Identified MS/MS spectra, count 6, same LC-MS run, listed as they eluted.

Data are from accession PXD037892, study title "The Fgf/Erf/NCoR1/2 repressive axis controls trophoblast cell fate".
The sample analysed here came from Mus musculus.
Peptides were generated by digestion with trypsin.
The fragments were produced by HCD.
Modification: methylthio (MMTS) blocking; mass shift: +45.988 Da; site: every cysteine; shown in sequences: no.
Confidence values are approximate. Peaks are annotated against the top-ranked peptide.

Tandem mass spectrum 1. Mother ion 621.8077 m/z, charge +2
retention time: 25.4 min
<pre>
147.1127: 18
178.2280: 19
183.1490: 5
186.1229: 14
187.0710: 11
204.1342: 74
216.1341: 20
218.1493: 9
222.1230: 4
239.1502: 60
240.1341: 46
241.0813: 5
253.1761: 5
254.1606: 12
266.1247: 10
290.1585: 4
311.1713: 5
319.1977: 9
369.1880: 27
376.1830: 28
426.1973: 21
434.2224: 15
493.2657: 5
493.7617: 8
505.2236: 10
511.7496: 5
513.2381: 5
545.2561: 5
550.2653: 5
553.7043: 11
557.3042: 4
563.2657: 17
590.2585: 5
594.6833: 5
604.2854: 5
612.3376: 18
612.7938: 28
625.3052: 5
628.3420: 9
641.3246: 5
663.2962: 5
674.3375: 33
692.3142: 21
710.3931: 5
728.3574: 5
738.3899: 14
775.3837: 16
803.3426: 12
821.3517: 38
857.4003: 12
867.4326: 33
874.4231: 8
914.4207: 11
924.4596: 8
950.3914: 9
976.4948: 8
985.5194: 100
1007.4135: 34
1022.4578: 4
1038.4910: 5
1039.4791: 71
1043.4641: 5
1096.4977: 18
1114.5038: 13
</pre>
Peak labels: y1 +K = 147.1127 | y2 +G = 204.1342 | y4 +GD = 376.1830 | y5 +Q[Deamidated] = 505.2236 | y8 +QQL = 874.4231 | b2 +RP = 254.1606 | b3 +D = 369.1880 | b5 +QQ = 625.3052 | b6 +L = 738.3899 | b7 +Q[Deamidated] = 867.4326 | b7 2+ = 434.2224 | b8 +G = 924.4596 | b9 +D = 1039.4791 | b10 +G = 1096.4977 | y2-H2O = 186.1229 | y7-H2O = 728.3574 | y8-NH3 = 857.4003 | b9-NH3 = 1022.4578 | a6 = 710.3931
Plausible peptides:
  RPDQQLQ[Deamidated]GDGK, high
Formula: C50H83N17O20; Error: +0.7 ppm; Matched intensity: 36%; Bond coverage: 8 of 10

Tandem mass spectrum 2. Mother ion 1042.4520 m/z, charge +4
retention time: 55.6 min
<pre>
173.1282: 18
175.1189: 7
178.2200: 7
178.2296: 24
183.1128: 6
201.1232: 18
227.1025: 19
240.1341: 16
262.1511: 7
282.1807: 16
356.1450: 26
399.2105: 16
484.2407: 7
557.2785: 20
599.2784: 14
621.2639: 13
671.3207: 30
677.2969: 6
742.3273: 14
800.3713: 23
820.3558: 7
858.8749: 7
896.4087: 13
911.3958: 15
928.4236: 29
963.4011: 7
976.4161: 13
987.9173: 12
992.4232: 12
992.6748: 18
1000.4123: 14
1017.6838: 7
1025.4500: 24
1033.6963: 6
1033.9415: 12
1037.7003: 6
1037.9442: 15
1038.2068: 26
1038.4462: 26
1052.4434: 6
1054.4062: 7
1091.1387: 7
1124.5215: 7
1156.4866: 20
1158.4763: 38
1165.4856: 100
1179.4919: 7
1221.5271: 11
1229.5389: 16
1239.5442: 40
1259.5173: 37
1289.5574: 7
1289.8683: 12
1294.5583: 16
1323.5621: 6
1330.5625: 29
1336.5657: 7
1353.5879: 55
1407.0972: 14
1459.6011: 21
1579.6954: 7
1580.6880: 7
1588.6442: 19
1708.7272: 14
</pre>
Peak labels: y1 +R = 175.1189 | y2 +S = 262.1511 | y3 +H = 399.2105 | y5 +SA = 557.2785 | y6 +N = 671.3207 | y7 +E = 800.3713 | y8 +Q = 928.4236 | y10 +DD = 1158.4763 | y11 +T = 1259.5173 | y12 +A = 1330.5625 | y13 +E = 1459.6011 | y14 +E = 1588.6442 | y15 2+ +K = 858.8749 | y17 2+ +EE = 987.9173 | y18 2+ +E = 1052.4434 | y20 2+ +PE = 1165.4856 | y21 2+ +K = 1229.5389 | y24 2+ +PEE = 1407.0972 | y25 3+ +N = 976.4161 | y30 3+ = 1179.4919 | b2 +VT = 201.1232 | b8 = 896.4087 | b9 +E = 1025.4500 | b10 +V = 1124.5215 | b11 +D = 1239.5442 | b12 +N = 1353.5879 | b12 2+ = 677.2969 | b14 +PE = 1579.6954 | b15 +E = 1708.7272 | y8-NH3 = 911.3958 | y11-H2O 2+ = 621.2639 | y20-H2O 2+ = 1156.4866 | b2-H2O = 183.1128 | b3-H2O = 282.1807 | b5-NH3 = 484.2407 | b11-H2O = 1221.5271 | b12-NH3 = 1336.5657 | a2 = 173.1282 | precursor-H2O 4+ = 1037.7003 | precursor-NH3 4+ = 1037.9442 | PE internal = 227.1025 | PEE internal = 356.1450 | PEEEEK internal = 742.3273 | b14 13C = 1580.6880
Plausible peptides:
  VTVSNEHEEVDNPEEKPEEEEKEEATDDQENSAHSR via the M+1 peak, high
Formula: C167H257N49O76; Matched intensity: 77%; Bond coverage: 25 of 35

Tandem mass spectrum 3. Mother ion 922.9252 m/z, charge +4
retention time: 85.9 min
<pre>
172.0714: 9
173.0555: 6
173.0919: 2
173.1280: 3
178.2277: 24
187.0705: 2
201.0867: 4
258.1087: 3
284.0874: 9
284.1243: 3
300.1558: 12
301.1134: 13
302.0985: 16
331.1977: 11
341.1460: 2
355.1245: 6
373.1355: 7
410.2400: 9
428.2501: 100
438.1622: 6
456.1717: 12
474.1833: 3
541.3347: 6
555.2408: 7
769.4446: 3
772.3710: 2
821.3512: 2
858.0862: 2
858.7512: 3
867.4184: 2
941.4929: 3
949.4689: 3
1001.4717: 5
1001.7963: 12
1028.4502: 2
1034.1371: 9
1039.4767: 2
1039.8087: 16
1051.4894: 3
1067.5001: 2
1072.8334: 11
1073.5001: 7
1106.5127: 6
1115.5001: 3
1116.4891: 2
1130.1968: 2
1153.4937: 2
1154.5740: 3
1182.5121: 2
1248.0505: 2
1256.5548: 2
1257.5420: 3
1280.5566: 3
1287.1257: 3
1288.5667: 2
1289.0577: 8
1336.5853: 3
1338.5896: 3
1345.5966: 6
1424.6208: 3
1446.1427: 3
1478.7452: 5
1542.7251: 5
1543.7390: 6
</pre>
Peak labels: y3 +PSK = 331.1977 | y4 +P = 428.2501 | y5 +I = 541.3347 | y7 +VE = 769.4446 | y9 +GD = 941.4929 | y14 = 1542.7251 | y24 3+ = 858.0862 | b2 +N[Deamidated]G = 173.0555 | b3 +E = 302.0985 | b4 +A = 373.1355 | b5 +T = 474.1833 | y4-H2O = 410.2400 | y14-CH4SO = 1478.7452 | b3-H2O = 284.0874 | b4-H2O = 355.1245 | b5-H2O = 456.1717 | b6-H2O = 555.2408 | NG internal = 172.0714 | AT internal = 173.0919 | GE internal = 187.0705 | EA internal = 201.0867 | GEA internal = 258.1087 | NGE internal = 301.1134 | y14 13C = 1543.7390
Plausible peptides:
  N[Deamidated]GEATVNGEENGAHAINNHSKPM[Oxidation]EIDGDVEIPPSK via the M+1 peak, fairly high
Formula: C152H239N45O60S; Matched intensity: 56%; Bond coverage: 11 of 34

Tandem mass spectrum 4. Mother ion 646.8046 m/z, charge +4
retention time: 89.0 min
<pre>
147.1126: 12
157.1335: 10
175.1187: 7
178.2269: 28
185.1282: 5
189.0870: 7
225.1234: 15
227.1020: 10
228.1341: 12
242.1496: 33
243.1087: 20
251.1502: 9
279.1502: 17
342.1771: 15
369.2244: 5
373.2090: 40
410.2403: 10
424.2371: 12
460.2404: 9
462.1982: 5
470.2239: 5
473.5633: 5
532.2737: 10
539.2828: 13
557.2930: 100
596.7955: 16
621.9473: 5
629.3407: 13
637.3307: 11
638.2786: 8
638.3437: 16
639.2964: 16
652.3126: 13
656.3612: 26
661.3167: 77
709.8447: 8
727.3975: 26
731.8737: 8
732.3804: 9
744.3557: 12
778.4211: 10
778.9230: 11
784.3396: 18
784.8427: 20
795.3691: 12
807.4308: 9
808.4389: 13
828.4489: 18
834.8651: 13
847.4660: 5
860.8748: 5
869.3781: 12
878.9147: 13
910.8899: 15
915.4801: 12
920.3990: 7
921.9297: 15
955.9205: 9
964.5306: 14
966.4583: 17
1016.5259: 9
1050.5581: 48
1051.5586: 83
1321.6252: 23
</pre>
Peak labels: y1 +K = 147.1126 | y3 +PE = 373.2090 | y4 +S = 460.2404 | y5 +P = 557.2930 | y5 2+ = 279.1502 | y6 +V = 656.3612 | y7 +A = 727.3975 | y8 +T = 828.4489 | y9 +S = 915.4801 | y10 +T = 1016.5259 | b2 +HI = 251.1502 | b5 +KEE = 637.3307 | b7 +PL = 847.4660 | b7 2+ = 424.2371 | b9 2+ +SE = 532.2737 | b10 2+ +E = 596.7955 | b11 +E = 1321.6252 | b11 2+ = 661.3167 | b12 2+ +P = 709.8447 | b12 3+ = 473.5633 | b13 2+ +C = 784.3396 | b14 2+ +T = 834.8651 | y5-H2O = 539.2828 | b11-H2O 2+ = 652.3126 | b15-H2O 2+ = 869.3781 | b16-NH3 2+ = 920.3990 | TS internal = 189.0870 | EP internal = 227.1020 | b13 2+ 13C = 784.8427
Plausible peptides:
  HIKEEPLSEEEPCTSTAVPSPEK via the M+1 peak, high
Formula: C109H175N27O41S2; Matched intensity: 51%; Bond coverage: 16 of 22

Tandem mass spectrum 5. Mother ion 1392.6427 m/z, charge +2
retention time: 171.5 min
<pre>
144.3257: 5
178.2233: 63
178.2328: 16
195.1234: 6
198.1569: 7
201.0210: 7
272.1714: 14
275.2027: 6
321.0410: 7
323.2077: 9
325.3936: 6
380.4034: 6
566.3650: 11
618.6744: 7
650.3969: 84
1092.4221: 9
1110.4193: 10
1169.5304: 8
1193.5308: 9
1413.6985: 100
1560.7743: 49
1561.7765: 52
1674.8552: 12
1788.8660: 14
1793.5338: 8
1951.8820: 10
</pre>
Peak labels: y2 +PR = 272.1714 | y6 = 650.3969 | y13 = 1413.6985 | y14 +F = 1560.7743 | y16 +DI = 1788.8660 | b10 = 1110.4193 | y14 13C = 1561.7765
Plausible peptides:
  TSFDQDSDVDIFPSDFTSEPPALPR via the M+1 peak, fairly high
Formula: C123H179N29O45; Matched intensity: 60%; Bond coverage: 6 of 24

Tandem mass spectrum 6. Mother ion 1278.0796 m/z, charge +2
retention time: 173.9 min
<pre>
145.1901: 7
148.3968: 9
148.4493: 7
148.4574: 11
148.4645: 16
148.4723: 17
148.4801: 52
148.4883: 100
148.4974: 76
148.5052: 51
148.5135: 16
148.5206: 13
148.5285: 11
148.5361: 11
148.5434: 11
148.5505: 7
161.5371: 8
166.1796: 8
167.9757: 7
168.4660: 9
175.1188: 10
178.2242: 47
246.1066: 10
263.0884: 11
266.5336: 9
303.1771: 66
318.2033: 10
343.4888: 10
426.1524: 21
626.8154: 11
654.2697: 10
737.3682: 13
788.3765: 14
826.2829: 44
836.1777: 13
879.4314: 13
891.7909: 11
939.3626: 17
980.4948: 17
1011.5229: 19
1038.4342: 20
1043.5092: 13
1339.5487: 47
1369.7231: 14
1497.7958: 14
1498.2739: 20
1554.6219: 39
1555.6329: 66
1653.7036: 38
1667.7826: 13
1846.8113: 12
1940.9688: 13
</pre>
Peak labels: y1 +R = 175.1188 | y2 +Q = 303.1771 | y7 = 826.2829 | y8 +L = 939.3626 | y9 +V = 1038.4342 | y11 +WD = 1339.5487 | y13 +SQ = 1554.6219 | y14 +V = 1653.7036 | b8 = 788.3765 | SAS internal = 246.1066 | y13 13C = 1555.6329
Plausible peptides:
  LVSASTDNIVSQWDVLSGDCDQR via the M+1 peak, fairly high
Formula: C105H168N30O40S2; Matched intensity: 33%; Bond coverage: 9 of 22